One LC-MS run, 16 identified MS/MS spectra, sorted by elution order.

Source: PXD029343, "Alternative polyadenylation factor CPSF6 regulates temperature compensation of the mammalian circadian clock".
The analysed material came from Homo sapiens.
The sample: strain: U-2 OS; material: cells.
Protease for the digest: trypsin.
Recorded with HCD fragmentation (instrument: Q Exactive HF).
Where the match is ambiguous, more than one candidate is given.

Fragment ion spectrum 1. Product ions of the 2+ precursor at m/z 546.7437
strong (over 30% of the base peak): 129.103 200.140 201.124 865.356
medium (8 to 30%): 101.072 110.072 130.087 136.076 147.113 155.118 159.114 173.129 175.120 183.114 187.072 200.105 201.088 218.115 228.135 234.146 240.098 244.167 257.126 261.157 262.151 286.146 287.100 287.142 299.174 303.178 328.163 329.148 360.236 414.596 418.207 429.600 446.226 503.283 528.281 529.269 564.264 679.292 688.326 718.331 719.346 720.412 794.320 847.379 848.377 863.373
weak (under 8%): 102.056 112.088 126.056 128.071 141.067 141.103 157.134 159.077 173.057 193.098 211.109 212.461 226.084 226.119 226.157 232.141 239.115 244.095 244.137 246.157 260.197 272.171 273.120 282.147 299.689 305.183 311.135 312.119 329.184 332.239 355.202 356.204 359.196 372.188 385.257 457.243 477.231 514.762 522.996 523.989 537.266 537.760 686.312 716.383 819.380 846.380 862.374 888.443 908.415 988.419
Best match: NLADDSSENK
Estimated confidence: 99%
Could also be: -
Peak labels:
200.14	a2
865.36	y8
129.10	y1-H2O
228.14	b2
147.11	y1
794.32	y7
261.16	y2
679.29	y6
564.26	y5
130.09	y1-NH3
299.17	b3
477.23	y4
102.06	E immonium
282.15	b3-NH3
372.19	y3-H2O
211.11	b2-NH3
Likely interfering peptide: ADGYNQPDSK, charge 2, m/z 547.74; its peaks: b2 187.07, y2 234.15, b3 244.10, y4 446.23, y6 688.33, y8 908.42

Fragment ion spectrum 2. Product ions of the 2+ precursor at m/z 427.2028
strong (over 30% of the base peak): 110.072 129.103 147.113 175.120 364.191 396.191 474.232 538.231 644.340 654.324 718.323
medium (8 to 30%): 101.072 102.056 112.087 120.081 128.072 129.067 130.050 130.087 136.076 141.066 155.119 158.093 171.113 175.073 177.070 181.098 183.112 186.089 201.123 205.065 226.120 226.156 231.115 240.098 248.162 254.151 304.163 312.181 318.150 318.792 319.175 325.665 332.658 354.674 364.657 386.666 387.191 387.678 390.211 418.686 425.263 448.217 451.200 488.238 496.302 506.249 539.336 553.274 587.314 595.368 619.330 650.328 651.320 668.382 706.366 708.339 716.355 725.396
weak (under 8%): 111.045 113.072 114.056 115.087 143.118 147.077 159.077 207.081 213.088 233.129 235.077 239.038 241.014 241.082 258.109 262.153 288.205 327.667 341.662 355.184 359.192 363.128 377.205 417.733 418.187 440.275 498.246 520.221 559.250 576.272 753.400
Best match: M(ox)SLEETK
Estimated confidence: 90%
Could also be: -
Peak labels:
129.10	y1-H2O
147.11	y1
248.16	y2
506.25	y4
130.09	y1-NH3
102.06	E immonium
619.33	y5
488.24	y4-H2O
706.37	y6
359.19	y3-H2O
235.08	b2
207.08	a2
377.21	y3
Likely interfering peptide: M(ox)GLSM(ox)ER, charge 2, m/z 428.19; its peaks: y1 175.12, b2 205.07, y2 304.16, b3 318.15, y3 451.20, y4 538.23, y5 651.32, y6 708.34

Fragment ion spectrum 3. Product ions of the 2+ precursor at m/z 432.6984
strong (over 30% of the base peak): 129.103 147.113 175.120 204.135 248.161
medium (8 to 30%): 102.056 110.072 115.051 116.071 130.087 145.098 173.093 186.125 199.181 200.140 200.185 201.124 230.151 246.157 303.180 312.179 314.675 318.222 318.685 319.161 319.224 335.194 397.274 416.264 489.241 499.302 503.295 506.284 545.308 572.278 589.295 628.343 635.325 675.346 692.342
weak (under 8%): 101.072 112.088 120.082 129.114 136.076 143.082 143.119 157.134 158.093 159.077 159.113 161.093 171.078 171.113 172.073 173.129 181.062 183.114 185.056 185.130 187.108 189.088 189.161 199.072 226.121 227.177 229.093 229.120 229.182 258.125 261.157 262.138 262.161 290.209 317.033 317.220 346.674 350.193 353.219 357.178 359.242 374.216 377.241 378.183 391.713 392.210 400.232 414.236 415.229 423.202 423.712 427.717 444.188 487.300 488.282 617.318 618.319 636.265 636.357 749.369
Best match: DIM(ox)DAQR
Estimated confidence: 90%
Could also be: -
Peak labels:
175.12	y1
201.12	a2
572.28	y5-CH4SO
303.18	y2
489.24	y4
101.07	Q immonium
158.09	y1-NH3
749.37	y6
229.12	b2
636.27	y5
374.22	y3
112.09	R-NH3 immonium
129.11	R immonium

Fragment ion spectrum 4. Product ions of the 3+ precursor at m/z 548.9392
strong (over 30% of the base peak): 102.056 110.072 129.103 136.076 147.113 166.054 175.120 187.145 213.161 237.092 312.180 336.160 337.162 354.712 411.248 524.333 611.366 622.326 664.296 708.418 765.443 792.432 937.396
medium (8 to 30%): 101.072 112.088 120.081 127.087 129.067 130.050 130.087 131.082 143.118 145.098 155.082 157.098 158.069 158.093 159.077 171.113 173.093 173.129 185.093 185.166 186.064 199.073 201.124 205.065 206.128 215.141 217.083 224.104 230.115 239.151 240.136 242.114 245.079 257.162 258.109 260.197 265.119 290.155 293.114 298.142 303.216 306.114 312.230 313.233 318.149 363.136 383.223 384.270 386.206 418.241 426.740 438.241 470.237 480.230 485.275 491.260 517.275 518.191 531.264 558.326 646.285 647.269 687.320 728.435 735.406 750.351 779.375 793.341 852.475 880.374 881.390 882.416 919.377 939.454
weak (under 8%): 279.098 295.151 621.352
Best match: VDM(ox)TTEEIDALVHR
Estimated confidence: 90%
Could also be: -
Peak labels:
411.25	y3
175.12	y1
524.33	y4
110.07	H immonium
312.18	y2
102.06	E immonium
112.09	R-NH3 immonium
206.13	y3++
158.09	y1-NH3
298.14	b3-CH4SO
295.15	y2-NH3

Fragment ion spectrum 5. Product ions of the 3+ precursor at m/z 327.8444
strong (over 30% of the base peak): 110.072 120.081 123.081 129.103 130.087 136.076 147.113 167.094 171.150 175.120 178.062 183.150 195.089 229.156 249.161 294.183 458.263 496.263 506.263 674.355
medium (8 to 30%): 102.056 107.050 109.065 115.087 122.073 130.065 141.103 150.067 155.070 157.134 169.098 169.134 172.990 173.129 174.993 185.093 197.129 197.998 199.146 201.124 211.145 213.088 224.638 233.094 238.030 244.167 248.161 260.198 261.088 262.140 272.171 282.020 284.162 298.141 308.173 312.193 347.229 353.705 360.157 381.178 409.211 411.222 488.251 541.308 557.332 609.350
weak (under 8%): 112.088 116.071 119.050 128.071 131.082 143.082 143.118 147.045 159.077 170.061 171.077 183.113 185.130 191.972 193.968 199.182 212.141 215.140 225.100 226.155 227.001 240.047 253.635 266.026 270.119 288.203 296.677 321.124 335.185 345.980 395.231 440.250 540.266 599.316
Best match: TLPQM(ox)FTK
Estimated confidence: 98%
Could also be: -
Peak labels:
147.11	y1
129.10	y1-H2O
130.09	y1-NH3
120.08	F immonium
294.18	b3-H2O
197.13	b2-H2O
248.16	y2
312.19	b3
215.14	b2
440.25	b4
395.23	y3
116.07	y2-NH3++

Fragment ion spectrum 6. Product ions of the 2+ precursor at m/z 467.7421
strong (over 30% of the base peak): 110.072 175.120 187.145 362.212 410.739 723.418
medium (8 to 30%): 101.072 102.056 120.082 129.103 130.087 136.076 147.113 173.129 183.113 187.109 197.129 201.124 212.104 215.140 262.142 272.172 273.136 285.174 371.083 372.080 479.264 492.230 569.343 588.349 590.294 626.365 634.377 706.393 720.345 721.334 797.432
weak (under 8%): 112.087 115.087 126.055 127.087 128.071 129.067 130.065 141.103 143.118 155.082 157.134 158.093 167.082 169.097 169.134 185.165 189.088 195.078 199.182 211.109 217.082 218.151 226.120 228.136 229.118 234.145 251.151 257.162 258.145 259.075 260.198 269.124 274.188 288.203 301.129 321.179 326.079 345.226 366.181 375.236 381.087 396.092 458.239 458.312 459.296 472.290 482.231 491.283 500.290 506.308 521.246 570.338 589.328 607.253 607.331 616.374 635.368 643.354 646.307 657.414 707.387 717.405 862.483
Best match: TLLDTEDK
Estimated confidence: 99%
Could also be: -
Peak labels:
187.15	a2
720.35	y6
129.10	y1-H2O
147.11	y1
130.09	y1-NH3
102.06	E immonium
215.14	b2
492.23	y4
262.14	y2
197.13	b2-H2O
607.25	y5

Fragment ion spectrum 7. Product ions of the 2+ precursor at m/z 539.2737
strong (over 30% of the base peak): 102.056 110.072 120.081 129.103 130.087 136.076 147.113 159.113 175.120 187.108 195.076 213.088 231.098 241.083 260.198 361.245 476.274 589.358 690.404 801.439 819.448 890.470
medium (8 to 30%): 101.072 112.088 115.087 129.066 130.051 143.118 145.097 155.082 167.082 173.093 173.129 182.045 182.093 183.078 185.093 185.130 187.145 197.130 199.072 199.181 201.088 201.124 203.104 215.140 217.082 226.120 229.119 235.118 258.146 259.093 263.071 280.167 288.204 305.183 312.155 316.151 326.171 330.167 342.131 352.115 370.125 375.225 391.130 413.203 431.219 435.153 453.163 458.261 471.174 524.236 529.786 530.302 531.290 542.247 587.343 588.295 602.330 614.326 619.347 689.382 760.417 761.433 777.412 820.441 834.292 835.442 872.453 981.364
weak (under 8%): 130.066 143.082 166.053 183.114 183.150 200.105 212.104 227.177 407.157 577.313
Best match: EEETLDTIK
Estimated confidence: 99%
Could also be: -
Peak labels:
147.11	y1
102.06	a1
476.27	y4
690.40	y6
241.08	b2-H2O
129.10	y1-H2O
589.36	y5
231.10	a2
819.45	y7
130.09	y1-NH3
361.25	y3
260.20	y2
801.44	y7-H2O
471.17	b4-H2O
259.09	b2
330.17	internal-TLD
312.16	internal-TLD-H2O
370.13	b3-H2O
458.26	y4-H2O
Likely interfering peptide: SVEAAAELSAK, charge 2, m/z 538.29; its peaks: b2 187.11, y3 305.18, b3 316.15, y7 689.38, y8 760.42

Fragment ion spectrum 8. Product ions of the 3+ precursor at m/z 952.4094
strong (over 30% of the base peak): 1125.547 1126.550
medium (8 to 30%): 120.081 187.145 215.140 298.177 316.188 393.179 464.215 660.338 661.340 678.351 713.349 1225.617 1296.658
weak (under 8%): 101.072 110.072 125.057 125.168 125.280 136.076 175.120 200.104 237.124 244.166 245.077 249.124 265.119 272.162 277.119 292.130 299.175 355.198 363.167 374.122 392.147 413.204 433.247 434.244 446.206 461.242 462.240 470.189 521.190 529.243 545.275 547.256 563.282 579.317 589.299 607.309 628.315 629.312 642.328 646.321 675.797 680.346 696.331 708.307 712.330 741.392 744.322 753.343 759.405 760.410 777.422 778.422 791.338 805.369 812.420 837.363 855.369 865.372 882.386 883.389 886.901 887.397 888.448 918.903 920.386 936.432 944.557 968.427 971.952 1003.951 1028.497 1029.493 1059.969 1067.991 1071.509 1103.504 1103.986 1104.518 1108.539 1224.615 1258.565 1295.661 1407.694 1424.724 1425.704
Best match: FEDEEAQAVYWHSSAHIM(ox)GEAM(ox)ER
Estimated confidence: 90%
Could also be: -
Peak labels:
120.08	F immonium
249.12	a2
918.90	y15++
392.15	b3
277.12	b2
1003.95	y17++
971.95	y17-CH4SO++
968.43	y8
837.36	y14++
887.40	y15-CH4SO++ iso1
744.32	y13++
136.08	Y immonium
886.90	y15-CH4SO++
101.07	Q immonium
175.12	y1
1067.99	y18++
712.33	y13-CH4SO++
1103.50	y19++
920.39	b8
791.34	y7-CH4SO
521.19	b4
805.37	y14-CH4SO++
110.07	H immonium
708.31	y6
675.80	y12++
Likely interfering peptide: TITYQAVPSEVPNEEPK, charge 2, m/z 951.48; its peaks: b2 215.14, y2 244.17, b3 316.19, b5 607.31, b6 678.35, y6 713.35, b7 777.42, y7 812.42, y9 1028.50, y10 1125.55, y11 1224.62, y12 1295.66

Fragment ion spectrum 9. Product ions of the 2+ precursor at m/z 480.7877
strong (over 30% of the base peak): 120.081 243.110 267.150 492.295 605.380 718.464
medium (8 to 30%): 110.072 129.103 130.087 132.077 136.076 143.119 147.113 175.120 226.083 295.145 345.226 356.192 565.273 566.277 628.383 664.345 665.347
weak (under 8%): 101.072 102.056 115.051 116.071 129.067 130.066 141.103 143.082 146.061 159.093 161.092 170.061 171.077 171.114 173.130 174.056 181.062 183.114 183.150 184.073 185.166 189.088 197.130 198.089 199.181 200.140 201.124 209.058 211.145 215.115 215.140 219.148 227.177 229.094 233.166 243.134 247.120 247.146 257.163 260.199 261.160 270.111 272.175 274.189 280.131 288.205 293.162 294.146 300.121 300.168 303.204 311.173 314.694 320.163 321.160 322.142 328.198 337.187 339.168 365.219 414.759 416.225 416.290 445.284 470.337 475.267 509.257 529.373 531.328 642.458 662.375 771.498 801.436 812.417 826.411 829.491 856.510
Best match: NQIIFAVR
Estimated confidence: 99%
Could also be: -
Peak labels:
120.08	F immonium
605.38	y5
718.46	y6
492.30	y4
243.11	b2
175.12	y1
226.08	b2-NH3
356.19	b3
345.23	y3
101.07	Q immonium
339.17	b3-NH3
274.19	y2
328.20	a3
475.27	y4-NH3
829.49	y7-NH3
257.16	y2-NH3
445.28	internal-IIFA
215.12	a2

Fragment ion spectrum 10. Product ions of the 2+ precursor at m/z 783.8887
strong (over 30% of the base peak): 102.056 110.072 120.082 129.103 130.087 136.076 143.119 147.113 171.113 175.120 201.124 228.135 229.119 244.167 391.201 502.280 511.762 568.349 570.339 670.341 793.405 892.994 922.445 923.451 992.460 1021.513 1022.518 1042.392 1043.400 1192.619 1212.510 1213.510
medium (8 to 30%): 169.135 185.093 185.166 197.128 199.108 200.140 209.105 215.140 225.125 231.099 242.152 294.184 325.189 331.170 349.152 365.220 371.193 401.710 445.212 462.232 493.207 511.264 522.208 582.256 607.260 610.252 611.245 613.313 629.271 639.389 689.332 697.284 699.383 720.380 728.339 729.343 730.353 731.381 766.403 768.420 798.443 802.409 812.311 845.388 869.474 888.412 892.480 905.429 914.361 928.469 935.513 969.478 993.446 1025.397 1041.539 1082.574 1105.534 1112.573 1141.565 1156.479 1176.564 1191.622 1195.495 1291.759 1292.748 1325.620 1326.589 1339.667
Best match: LNYAIFDEGHM(ox)LK
Estimated confidence: 99%
Could also be: -
Peak labels:
110.07	H immonium
228.14	b2
136.08	Y immonium
147.11	y1
129.10	y1-H2O
120.08	F immonium
992.46	y8
102.06	E immonium
130.09	y1-NH3
391.20	b3
730.35	y6
462.23	b4
845.39	y7
1176.56	y10
1105.53	y9
445.21	b4-NH3
1112.57	y10-CH4SO
200.14	a2
1041.54	y9-CH4SO

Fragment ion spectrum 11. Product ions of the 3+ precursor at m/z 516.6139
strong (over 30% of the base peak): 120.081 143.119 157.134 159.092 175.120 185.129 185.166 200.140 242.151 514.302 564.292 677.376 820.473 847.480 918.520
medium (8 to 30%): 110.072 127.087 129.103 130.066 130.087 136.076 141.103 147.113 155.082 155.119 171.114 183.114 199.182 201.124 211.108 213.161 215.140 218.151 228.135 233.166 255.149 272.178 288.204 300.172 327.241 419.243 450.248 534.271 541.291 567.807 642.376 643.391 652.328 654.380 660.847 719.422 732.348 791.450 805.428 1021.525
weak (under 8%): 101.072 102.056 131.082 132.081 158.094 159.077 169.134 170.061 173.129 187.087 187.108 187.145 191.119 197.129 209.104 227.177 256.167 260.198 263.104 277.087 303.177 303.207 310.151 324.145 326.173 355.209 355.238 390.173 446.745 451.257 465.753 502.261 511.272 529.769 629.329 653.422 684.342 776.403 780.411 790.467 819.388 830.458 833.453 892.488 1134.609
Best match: NIWLETHIWHAK
Estimated confidence: 99%
Could also be: -
Peak labels:
200.14	a2
159.09	W immonium
147.11	y1
129.10	y1-H2O
110.07	H immonium
541.29	y4
130.09	y1-NH3
567.81	y9++
660.85	y10++
218.15	y2
228.14	b2
652.33	y10-NH3++
1021.53	y8
201.12	y2-NH3
211.11	b2-NH3
654.38	y5
892.49	y7
102.06	E immonium
355.21	y3
446.75	y7++
502.26	y8-H2O++
511.27	y8++
1134.61	y9

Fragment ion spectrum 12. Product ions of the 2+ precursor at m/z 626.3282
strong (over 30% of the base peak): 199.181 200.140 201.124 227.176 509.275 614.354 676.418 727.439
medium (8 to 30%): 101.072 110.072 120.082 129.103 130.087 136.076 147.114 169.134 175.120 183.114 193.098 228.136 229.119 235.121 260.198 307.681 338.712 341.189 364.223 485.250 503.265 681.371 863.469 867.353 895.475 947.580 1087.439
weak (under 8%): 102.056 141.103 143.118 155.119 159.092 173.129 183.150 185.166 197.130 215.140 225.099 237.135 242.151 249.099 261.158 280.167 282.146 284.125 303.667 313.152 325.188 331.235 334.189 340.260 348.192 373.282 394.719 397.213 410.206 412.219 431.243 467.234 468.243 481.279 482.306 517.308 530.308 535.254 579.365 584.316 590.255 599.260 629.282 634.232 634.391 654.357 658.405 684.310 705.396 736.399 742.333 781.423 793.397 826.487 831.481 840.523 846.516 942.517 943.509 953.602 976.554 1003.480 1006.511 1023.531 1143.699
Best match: DIQNM(ox)NFLLK
Estimated confidence: 99%
Could also be: -
Peak labels:
201.12	a2
147.11	y1
129.10	y1-H2O
120.08	F immonium
101.07	Q immonium
130.09	y1-NH3
260.20	y2
229.12	b2
895.48	y7
831.48	y7-CH4SO
1023.53	y8
373.28	y3
1006.51	y8-NH3
634.39	y5
781.42	y6
Likely interfering peptide: NLPPSGAVPVTGIPPHVVK, charge 3, m/z 627.03; its peaks: b2 228.14, b3 325.19, b5 509.28, y5 579.37, y6 676.42, b8 736.40, y11 1143.70

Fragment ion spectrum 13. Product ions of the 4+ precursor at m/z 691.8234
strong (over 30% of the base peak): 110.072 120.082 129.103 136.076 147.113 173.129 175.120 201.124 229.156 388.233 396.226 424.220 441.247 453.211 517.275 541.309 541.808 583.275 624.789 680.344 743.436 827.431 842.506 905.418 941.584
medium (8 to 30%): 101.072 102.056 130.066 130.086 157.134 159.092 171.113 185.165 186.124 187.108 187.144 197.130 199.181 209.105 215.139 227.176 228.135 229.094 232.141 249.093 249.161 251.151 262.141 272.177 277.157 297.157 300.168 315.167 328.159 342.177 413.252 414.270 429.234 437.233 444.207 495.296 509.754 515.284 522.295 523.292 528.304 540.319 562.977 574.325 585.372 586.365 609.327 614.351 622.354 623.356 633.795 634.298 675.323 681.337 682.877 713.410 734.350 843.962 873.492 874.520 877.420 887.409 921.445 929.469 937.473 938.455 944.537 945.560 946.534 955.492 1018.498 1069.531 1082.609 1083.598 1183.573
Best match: HAHLTDTEIM(ox)TLVDETNM(ox)YEGVGR
Estimated confidence: 90%
Could also be: -
Peak labels:
680.34	y6
136.08	Y immonium
388.23	y4
517.28	y5
624.79	b11-H2O++
905.42	b8
110.07	H immonium
453.21	b8++
583.28	b10++
175.12	y1
232.14	y2
681.34	b12-H2O++
102.06	E immonium
209.11	b2
509.75	b9++
634.30	b11++ iso1
1018.50	b9
633.80	b11++
675.32	b6
429.23	internal-TLVD
444.21	b8-H2O++
877.42	a8
887.41	b8-H2O
Likely interfering peptide: SLNNQFASFIDK, charge 2, m/z 692.35; its peaks: y1 147.11, b2 201.12, y2 262.14, b3 315.17, y4 522.30, y5 609.33, y7 827.43, y8 955.49, y9 1069.53, y10 1183.57

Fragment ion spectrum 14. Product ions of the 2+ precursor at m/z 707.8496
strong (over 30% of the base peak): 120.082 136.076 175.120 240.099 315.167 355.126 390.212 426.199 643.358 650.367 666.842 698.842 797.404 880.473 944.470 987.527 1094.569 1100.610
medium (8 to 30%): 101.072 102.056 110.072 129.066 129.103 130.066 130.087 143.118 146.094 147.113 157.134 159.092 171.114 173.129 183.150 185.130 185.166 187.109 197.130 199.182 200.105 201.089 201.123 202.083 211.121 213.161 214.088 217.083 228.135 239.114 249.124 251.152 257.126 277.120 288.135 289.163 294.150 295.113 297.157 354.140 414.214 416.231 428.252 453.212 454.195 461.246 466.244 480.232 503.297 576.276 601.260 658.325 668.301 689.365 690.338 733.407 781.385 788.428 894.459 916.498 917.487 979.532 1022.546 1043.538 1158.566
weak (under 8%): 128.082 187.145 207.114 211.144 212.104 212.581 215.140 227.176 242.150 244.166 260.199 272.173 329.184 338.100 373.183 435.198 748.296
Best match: QQDVFM(ox)FLTNR
Estimated confidence: 99%
Could also be: -
Peak labels:
120.08	F immonium
355.13	b3-NH3
698.84	parent-H2O++
880.47	y7-CH4SO
944.47	y7
650.37	y5
175.12	y1
390.21	y3
797.40	y6
1094.57	y9-CH4SO
240.10	b2-NH3
503.30	y4
733.41	y6-CH4SO
454.20	b4-NH3
1158.57	y9
101.07	a1
239.11	b2-H2O
354.14	b3-H2O
601.26	b5-NH3
257.13	b2
453.21	b4-H2O
289.16	y2
1043.54	y8
329.18	internal-LTN
373.18	y3-NH3
748.30	b6-NH3
Likely interfering peptide: NSILAQVLDQSAR, charge 2, m/z 707.89; its peaks: b2 202.08, b3 315.17, b4 428.25, y4 461.25, y5 576.28, y6 689.37, y7 788.43, y9 987.53, y10 1100.61

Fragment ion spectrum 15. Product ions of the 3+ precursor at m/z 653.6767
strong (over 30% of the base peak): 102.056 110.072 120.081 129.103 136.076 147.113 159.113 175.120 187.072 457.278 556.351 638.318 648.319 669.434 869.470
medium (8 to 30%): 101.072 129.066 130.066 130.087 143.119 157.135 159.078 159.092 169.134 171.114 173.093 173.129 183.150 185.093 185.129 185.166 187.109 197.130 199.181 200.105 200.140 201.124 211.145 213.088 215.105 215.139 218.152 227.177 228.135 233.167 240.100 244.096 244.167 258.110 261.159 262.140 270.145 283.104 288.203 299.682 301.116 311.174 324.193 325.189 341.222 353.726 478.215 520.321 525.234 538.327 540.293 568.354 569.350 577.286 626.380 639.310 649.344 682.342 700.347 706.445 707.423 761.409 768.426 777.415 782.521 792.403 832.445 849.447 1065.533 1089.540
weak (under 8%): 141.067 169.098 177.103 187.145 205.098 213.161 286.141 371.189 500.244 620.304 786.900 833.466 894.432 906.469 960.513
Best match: SPLSDSILGEQALAVTDDK
Estimated confidence: 90%
Could also be: -
Peak labels:
129.10	y1-H2O
147.11	y1
102.06	E immonium
648.32	y6
130.09	y1-NH3
101.07	Q immonium
761.41	y7
577.29	y5
832.45	y8
478.22	y4
700.35	b7
262.14	y2
682.34	b7-H2O
1089.54	y10
185.09	b2
960.51	y9
500.24	b5

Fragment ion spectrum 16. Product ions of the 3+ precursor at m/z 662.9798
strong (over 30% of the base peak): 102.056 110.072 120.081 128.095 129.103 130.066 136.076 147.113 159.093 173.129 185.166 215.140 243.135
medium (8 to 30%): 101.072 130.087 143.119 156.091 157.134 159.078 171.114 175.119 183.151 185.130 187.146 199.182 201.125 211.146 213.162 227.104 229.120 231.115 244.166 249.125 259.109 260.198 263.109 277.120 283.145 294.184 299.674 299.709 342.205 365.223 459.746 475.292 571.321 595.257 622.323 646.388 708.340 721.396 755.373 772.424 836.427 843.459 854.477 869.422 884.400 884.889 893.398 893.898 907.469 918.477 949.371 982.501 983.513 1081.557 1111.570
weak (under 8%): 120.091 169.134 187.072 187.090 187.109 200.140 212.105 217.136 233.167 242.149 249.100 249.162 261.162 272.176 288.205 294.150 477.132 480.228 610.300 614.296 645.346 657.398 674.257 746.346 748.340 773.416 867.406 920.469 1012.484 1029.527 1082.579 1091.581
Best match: EGTYDGSWALADVM(ox)SQLK
Estimated confidence: 99%
Could also be: -
Peak labels:
136.08	Y immonium
129.10	y1-H2O
147.11	y1
159.09	W immonium
102.06	a1
907.47	y8
836.43	y7
622.32	y5
130.09	y1-NH3
101.07	Q immonium
843.46	y8-CH4SO
721.40	y6
949.37	b9-H2O
772.42	y7-CH4SO
475.29	y4
159.08	a2
260.20	y2
187.07	b2
657.40	y6-CH4SO
1091.58	y10